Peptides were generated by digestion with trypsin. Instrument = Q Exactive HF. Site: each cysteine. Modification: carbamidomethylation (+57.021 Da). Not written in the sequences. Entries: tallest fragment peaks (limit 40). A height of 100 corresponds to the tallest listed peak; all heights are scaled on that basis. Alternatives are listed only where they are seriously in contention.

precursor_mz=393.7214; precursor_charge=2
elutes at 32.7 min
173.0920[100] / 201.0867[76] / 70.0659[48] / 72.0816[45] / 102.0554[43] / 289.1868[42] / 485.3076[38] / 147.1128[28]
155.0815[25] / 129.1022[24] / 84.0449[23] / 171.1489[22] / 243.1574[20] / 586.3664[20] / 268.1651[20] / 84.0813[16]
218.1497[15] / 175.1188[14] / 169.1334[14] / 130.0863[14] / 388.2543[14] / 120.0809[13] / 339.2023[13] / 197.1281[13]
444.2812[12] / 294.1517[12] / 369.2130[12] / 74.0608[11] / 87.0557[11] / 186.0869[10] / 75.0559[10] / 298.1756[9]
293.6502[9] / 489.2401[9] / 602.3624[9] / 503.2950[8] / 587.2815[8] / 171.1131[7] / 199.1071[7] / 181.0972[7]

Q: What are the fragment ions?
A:
y1: 147.1128
y2: 218.1497
y3: 289.1868
y4: 388.2543
y5: 485.3076
y5^2: 243.1574
b2: 201.0867
y1-H2O: 129.1022
y1-NH3: 130.0863
a2: 173.0920
int(PV-CO): 169.1334
int(VA): 171.1131
int(TP-H2O): 181.0972
int(PV): 197.1281
int(TP): 199.1071
int(PVA): 268.1651
int(TPV): 298.1756
int(PVAA): 339.2023
int(TPVA): 369.2130
immonium P: 70.0659
immonium V: 72.0816
immonium T: 74.0608
immonium E-H2O: 84.0449
immonium K-NH3: 84.0813
immonium E: 102.0554

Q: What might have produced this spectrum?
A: AETPVAAK, probability 99%

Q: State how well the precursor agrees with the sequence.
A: The expected m/z is 393.7214, making the error -0.1 ppm.

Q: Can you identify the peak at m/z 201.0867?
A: The ion b2 accounts for m/z 201.0867: the first 2 residues (AE), charge 1+.

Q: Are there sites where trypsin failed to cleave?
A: The peptide contains none.